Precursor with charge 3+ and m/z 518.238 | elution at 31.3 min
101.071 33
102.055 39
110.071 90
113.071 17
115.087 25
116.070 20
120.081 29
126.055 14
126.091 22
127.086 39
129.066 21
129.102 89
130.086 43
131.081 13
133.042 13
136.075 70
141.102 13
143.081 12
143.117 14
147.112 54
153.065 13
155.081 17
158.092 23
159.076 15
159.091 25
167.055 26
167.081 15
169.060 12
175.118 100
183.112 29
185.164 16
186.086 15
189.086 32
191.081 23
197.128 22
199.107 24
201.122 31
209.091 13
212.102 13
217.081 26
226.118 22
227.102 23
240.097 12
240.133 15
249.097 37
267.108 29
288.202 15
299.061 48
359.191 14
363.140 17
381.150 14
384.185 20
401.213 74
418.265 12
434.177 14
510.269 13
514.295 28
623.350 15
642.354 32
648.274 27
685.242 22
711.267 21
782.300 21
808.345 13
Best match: EHNASGDAEQLPER, probability 99%
Mods: none; Calculated mass: 1551.6914 Da; Explained intensity: 36%; Cleavages seen: 8 of 13; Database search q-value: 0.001; Neutral mass: 1551.692 Da; Residues whose order the peaks leave open: E1-H2, A4-D7, P12-E13
Peaks accounted for: Imm-Q (101.071), a1 (102.055), Imm-H (110.071), y1-NH3 (158.092), y1 (175.118), b3^2+ (191.081), b2-H2O (249.097), b2 (267.108), b3-H2O (363.140), b3 (381.150), y3-NH3 (384.185), y3 (401.213), b4-H2O (434.177), y4 (514.295), y5 (642.354), b7 (711.267), b8 (782.300)

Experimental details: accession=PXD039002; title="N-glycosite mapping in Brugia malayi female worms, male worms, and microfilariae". The sample was taken from Brugia malayi. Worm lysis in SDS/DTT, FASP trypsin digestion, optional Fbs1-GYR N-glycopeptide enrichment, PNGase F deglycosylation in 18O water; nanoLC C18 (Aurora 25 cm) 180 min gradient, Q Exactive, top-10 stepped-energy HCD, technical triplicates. Recorded for this sample: material: microfilariae; time: microfilariae; treatment: PNGase F deglycosylation in 18O water; extract: total tryptic peptides (no enrichment). Proteolysis: trypsin. Peptides were fragmented with HCD and the spectra were recorded on Q Exactive.